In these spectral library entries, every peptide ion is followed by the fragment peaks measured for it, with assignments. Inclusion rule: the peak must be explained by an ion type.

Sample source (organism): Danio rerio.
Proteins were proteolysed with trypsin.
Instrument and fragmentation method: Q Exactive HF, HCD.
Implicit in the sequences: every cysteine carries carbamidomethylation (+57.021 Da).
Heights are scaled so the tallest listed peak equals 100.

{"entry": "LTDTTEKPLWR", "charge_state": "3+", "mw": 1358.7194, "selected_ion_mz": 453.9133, "mz": [175.120, 185.093, 187.144, 189.087, 197.130, 203.103, 215.139, 217.082, 286.173, 361.196, 465.268, 515.786, 564.296, 571.337, 573.301, 614.826, 615.316, 623.826, 699.434, 828.481, 929.519, 1030.575], "RelativeIntensity": [22, 7, 32, 10, 5, 6, 12, 18, 8, 18, 9, 29, 10, 100, 38, 10, 6, 56, 30, 25, 17, 7], "ion": ["y1", "int TT-H2O", "a2", "int TD-CO", "b2-H2O", "int TT", "b2", "int TD", "y4++", "y2", "y7++", "y8++", "y9-H2O++", "y4", "y9++", "y10-H2O++", "y10-NH3++", "y10++", "y5", "y6", "y7", "y8"]}
ID confidence: 99%